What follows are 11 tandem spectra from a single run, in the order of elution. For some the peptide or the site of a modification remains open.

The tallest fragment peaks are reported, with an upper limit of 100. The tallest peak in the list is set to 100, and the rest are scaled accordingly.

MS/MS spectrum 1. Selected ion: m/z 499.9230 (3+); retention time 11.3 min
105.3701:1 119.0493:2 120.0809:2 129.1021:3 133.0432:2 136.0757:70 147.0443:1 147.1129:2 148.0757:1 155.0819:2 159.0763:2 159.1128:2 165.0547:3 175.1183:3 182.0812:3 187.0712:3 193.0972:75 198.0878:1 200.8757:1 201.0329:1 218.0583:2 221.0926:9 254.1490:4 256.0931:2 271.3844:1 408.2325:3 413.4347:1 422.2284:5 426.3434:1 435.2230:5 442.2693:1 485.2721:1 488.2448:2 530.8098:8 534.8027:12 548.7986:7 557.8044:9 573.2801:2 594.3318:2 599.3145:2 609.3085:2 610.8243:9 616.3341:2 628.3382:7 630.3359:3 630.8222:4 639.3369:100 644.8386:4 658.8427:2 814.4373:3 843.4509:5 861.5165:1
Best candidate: no confident match
Observed mass: 1496.747 Da

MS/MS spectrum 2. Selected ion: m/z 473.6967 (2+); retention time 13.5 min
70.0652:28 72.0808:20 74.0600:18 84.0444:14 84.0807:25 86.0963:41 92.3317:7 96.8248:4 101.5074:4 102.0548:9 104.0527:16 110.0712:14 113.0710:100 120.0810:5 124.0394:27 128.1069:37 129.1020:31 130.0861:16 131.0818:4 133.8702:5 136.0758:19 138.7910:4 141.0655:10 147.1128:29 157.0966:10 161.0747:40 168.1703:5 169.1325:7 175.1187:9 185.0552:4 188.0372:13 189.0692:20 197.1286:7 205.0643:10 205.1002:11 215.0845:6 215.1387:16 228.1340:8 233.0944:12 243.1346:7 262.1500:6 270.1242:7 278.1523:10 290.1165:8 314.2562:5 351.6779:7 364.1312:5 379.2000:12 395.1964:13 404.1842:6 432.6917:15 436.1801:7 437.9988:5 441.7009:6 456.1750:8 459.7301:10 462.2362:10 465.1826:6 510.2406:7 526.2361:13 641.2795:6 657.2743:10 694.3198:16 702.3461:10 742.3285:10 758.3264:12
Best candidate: GMTMM[Oxidation]TMK (confidence 55%); else GMTM[Oxidation]MTMK (confidence 25%); else GM[Oxidation]TMMTMK (confidence 10%)
Too few site-determining ions to place the modification firmly.
Observed mass: 945.379 Da
Peak labels (first sequence): 74.0600: imm(T); 84.0807: imm(K-17); 104.0527: imm(M); 129.1020: y1-18; 130.0861: y1-17; 147.1128: y1; 161.0747: a2; 189.0692: b2; 278.1523: y2; 290.1165: b3; 379.2000: y3; 436.1801: y7-18^2; 441.7009: precursor-64^2; 462.2362: y4-64; 465.1826: precursor-17^2; 526.2361: y4; 657.2743: y5; 758.3264: y6

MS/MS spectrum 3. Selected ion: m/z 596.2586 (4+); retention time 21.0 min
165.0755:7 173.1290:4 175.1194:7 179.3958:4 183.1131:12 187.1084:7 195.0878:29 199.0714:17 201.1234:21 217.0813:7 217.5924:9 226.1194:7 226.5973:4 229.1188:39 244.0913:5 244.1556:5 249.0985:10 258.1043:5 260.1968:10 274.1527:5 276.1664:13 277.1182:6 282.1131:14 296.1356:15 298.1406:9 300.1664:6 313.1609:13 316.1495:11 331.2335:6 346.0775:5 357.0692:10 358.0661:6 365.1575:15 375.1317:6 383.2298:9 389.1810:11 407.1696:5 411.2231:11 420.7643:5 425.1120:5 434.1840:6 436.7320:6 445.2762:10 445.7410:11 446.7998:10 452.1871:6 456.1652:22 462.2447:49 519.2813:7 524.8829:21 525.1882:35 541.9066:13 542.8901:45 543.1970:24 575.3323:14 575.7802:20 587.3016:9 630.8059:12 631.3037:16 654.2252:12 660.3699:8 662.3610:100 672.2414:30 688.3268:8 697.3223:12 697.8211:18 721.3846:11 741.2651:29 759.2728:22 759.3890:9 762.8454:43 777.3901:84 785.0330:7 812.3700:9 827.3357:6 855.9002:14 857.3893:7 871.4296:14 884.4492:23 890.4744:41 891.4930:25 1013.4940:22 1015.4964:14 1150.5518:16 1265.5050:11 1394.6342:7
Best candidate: HGTC[Carbamidomethyl]SESVMDQHEYFENALK (confidence 99%)
Observed mass: 2381.005 Da
Peak labels: 195.0878: b2; 260.1968: y2; 296.1356: b3; 298.1406: int ESV-18; 316.1495: int ESV; 331.2335: y3; 375.1317: int MDQ; 445.2762: y4; 456.1652: b4; 525.1882: b5-18; 543.1970: b5; 575.7802: y9^2; 630.8059: y10-18^2; 631.3037: y10-18^2 isotope; 654.2252: b6-18; 672.2414: b6; 697.3223: y11^2; 697.8211: y11^2 isotope; 721.3846: y6; 741.2651: b7-18; 759.2728: b7; 762.8454: y12^2; 812.3700: y13^2; 855.9002: y14^2; 884.4492: y7; 1013.4940: y8; 1150.5518: y9

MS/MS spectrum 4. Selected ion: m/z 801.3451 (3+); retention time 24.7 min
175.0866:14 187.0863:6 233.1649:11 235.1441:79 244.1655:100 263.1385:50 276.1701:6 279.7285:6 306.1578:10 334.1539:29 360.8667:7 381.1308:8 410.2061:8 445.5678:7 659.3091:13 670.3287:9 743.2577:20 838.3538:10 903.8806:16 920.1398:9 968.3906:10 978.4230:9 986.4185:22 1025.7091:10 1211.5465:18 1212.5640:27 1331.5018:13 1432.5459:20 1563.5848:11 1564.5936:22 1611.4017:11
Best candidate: YVFWMTGSYGSHPDDHYDPK (confidence 90%)
Observed mass: 2401.013 Da
Peak labels: 235.1441: a2; 244.1655: y2; 263.1385: b2; 306.1578: int FW-28; 334.1539: int FW; 410.2061: b3; 659.3091: y5; 743.2577: int PDDHYD; 838.3538: y15^2; 903.8806: y16^2; 986.4185: y8

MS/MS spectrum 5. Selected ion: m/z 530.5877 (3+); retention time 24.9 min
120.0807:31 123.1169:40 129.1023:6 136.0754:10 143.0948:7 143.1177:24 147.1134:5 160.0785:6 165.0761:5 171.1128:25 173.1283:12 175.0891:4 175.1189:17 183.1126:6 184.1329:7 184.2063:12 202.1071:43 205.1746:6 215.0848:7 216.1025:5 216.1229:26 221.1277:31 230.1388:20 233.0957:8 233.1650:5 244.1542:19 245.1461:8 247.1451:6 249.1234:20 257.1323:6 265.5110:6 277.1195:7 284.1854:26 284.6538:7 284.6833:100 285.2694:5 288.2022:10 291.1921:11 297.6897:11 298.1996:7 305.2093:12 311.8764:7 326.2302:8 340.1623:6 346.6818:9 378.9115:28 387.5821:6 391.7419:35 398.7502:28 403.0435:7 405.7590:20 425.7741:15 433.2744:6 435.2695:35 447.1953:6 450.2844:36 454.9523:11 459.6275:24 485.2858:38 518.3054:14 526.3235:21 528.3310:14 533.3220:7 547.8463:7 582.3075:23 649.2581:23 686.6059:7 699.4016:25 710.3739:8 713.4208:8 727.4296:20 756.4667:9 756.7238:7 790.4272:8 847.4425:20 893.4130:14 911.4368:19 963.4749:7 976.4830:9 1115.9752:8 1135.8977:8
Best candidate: VAMTFEGGSQM[Oxidation]FLR (confidence 99%)
Observed mass: 1588.741 Da
Peak labels: 120.0807: imm(F); 143.1177: a2; 171.1128: b2; 175.1189: y1; 288.2022: y2; 435.2695: y3; 518.3054: y4-64; 582.3075: y4; 710.3739: y5; 847.4425: y8-64; 911.4368: y8; 976.4830: y9-64

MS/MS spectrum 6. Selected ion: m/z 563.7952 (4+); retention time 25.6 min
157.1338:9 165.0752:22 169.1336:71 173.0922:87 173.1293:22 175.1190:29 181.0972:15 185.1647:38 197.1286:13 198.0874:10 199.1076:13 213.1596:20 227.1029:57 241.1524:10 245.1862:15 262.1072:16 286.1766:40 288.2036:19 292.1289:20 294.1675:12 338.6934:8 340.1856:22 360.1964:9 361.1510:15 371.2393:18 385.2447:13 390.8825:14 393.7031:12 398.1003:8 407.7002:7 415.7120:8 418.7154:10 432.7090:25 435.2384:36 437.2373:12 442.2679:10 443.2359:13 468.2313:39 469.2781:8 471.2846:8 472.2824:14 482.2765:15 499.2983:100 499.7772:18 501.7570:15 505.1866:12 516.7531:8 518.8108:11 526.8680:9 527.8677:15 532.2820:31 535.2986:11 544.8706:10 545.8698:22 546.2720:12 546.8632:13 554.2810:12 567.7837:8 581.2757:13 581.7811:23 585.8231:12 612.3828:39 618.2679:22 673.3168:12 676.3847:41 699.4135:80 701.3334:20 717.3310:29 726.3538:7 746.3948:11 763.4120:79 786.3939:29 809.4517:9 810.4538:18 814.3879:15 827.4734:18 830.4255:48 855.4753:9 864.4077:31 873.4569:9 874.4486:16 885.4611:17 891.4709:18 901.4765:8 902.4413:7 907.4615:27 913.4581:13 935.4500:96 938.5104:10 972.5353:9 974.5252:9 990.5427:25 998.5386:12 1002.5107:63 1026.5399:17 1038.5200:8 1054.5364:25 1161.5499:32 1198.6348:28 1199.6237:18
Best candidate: TALVLYHGM[Oxidation]PVYQSLQM[Oxidation]LR (confidence 99%)
Observed mass: 2251.152 Da
Peak labels: 173.0922: b2; 175.1190: y1; 286.1766: b3; 288.2036: y2; 338.6934: y5^2; 371.2393: y3-64; 385.2447: b4; 435.2384: y3; 437.2373: y7-18^2; 499.2983: y4-64; 501.7570: b9^2; 505.1866: int YHGM[Oxidation]; 546.2720: y4-17; 612.3828: y5-64; 676.3847: y5; 699.4135: y6-64; 746.3948: y6-17; 763.4120: y6; 827.4734: a8; 855.4753: b8; 873.4569: y7-18; 874.4486: y7-17; 891.4709: y7; 938.5104: b9-64; 990.5427: y8-64; 1002.5107: b9; 1054.5364: y8; 1198.6348: b11

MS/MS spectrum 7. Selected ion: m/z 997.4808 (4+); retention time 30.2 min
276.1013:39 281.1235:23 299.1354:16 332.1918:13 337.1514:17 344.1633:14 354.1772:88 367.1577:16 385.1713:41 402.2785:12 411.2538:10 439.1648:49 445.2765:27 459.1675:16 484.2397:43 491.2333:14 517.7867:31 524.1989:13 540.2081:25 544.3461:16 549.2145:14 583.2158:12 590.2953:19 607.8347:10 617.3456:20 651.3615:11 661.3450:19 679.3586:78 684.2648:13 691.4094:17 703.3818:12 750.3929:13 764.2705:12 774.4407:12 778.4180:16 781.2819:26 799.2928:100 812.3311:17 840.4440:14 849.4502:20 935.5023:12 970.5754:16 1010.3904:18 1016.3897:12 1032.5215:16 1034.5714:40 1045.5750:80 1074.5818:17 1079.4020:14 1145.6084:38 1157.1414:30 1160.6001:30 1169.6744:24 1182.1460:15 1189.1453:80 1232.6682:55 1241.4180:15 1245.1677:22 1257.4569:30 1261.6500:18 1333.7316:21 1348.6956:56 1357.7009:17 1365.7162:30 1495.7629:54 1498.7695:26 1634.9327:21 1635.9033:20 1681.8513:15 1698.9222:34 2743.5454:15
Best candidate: M[Oxidation]QYGSTDPNSC[Carbamidomethyl]PQQPLMVTHPNLAAPTPVM[Oxidation]FVLANK (confidence 90%)
Observed mass: 3985.894 Da
Peak labels: 276.1013: b2; 281.1235: int PNS-18; 299.1354: int PNS; 332.1918: y3; 344.1633: int PVM[Oxidation]; 354.1772: int PQQ; 439.1648: b3; 445.2765: y4; 459.1675: int PNSC[Carbamidomethyl]; 491.2333: int PVM[Oxidation]F; 517.7867: y9^2; 544.3461: y5; 583.2158: b5; 607.8347: y11-18^2; 679.3586: int PLMVTH; 684.2648: b6; 691.4094: y6; 703.3818: int PVM[Oxidation]FVL; 781.2819: b7-18; 799.2928: b7; 970.5754: y9-64; 1010.3904: b9; 1034.5714: y9; 1079.4020: b10-18; 1157.1414: y22-64^2; 1189.1453: y22^2; 1232.6682: y11; 1257.4569: b11; 1333.7316: y25-64^2; 1357.7009: y13-17; 1365.7162: y25^2; 1634.9327: y16-64; 1698.9222: y16

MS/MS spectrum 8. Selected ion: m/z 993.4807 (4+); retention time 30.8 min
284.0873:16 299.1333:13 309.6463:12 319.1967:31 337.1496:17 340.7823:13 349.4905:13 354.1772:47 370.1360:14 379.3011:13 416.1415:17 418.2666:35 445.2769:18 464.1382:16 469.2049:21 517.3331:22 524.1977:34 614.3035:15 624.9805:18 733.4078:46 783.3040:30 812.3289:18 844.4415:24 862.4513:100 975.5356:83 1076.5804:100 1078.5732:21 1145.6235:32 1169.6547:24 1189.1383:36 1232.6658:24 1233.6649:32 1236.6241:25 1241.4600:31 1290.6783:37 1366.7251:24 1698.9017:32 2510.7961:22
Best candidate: SGNGAVNTLATEGNNKFDFTVQNDGEDVTLETDVVTAK (confidence 60%)
Observed mass: 3969.894 Da
Peak labels: 319.1967: y3; 370.1360: b5-17; 416.1415: int NDGE; 418.2666: y4; 469.2049: b6-17; 517.3331: y5; 733.4078: y7; 844.4415: y8-18; 862.4513: y8; 975.5356: y9; 1076.5804: y10; 1290.6783: y12

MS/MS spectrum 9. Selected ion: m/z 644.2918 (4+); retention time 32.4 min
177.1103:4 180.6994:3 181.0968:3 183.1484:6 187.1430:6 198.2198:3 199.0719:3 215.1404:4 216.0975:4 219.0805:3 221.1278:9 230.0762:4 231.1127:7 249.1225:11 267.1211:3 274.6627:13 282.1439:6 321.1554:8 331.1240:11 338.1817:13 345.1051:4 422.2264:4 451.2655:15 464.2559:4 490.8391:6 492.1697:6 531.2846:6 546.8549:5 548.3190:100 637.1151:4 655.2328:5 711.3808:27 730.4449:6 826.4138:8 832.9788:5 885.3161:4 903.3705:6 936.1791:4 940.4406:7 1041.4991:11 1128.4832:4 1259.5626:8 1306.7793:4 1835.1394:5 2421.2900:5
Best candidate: FTFGDGDYPTTISMTNDYPIYR (confidence 90%)
Observed mass: 2573.138 Da
Peak labels: 187.1430: int TI-28; 215.1404: int TI; 216.0975: int TN; 219.0805: int SM; 221.1278: a2; 230.0762: int ND; 231.1127: b2-18; 249.1225: b2; 274.6627: y4^2; 321.1554: y2-17; 331.1240: int TND; 338.1817: y2; 345.1051: int GDGD; 451.2655: y3; 548.3190: y4; 711.3808: y5; 826.4138: y6; 1041.4991: y8; 1259.5626: y10

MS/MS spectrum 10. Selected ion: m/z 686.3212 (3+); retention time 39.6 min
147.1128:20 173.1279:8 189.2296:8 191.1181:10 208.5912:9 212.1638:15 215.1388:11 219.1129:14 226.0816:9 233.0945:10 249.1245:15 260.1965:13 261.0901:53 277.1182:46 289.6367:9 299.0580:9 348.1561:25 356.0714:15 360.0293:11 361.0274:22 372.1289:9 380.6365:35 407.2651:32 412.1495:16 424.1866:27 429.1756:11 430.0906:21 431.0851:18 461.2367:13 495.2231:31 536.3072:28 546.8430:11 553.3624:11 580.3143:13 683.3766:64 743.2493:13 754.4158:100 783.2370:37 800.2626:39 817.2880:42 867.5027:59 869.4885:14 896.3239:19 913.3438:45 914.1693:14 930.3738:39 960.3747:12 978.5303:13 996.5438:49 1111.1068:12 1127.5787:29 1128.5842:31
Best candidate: QNEGC[Carbamidomethyl]NGGLMEIAFEFIK (confidence 99%)
Observed mass: 2055.942 Da
Peak labels: 147.1128: y1; 191.1181: int AF-28; 219.1129: int AF; 226.0816: b2-17; 233.0945: int ME-28; 249.1245: int FE-28; 260.1965: y2; 261.0901: int ME; 277.1182: int FE; 348.1561: int AFE; 407.2651: y3; 412.1495: b4-17; 424.1866: int FEF; 429.1756: b4; 461.2367: int EIAF; 495.2231: int AFEF; 536.3072: y4; 683.3766: y5; 743.2493: b7-17; 754.4158: y6; 800.2626: b8-17; 817.2880: b8; 867.5027: y7; 913.3438: b9-17; 930.3738: b9; 978.5303: y8-18; 996.5438: y8; 1127.5787: y9; 1128.5842: y9 isotope

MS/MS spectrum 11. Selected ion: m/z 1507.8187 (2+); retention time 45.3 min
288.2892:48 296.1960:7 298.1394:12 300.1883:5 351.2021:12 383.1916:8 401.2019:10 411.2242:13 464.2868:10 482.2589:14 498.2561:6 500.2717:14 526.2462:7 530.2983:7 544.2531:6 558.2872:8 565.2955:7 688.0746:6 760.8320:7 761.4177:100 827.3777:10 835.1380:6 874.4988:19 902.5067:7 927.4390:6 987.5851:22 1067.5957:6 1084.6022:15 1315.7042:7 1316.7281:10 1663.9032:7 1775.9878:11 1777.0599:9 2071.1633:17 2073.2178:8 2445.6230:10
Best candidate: LADTVVDETPVVIFTVDNVLLPAELFGK (confidence 90%)
Observed mass: 3013.623 Da
Peak labels: 296.1960: int PVV; 298.1394: int PAE; 300.1883: int TVV; 351.2021: y3; 383.1916: b4-18; 401.2019: b4; 411.2242: int LPAE; 464.2868: y4; 482.2589: b5-18; 500.2717: b5; 558.2872: int PAELF; 761.4177: y7; 874.4988: y8; 987.5851: y9; 1775.9878: y16; 2071.1633: y19

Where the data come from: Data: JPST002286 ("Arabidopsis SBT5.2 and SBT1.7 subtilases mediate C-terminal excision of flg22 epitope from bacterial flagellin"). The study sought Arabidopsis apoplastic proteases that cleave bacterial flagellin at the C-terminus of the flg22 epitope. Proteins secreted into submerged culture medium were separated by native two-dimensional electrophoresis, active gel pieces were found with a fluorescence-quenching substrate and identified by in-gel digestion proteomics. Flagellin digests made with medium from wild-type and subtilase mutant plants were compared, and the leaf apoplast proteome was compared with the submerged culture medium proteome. Recorded for this sample: organism: Arabidopsis thaliana; strain: Columbia; material: native 2D gel piece of submerged culture medium; genotype: wild type; medium: B5 liquid medium with 1% sucrose; extract: in-gel Lys-C/trypsin digest. Protease used: trypsin. These are HCD spectra acquired on Q Exactive.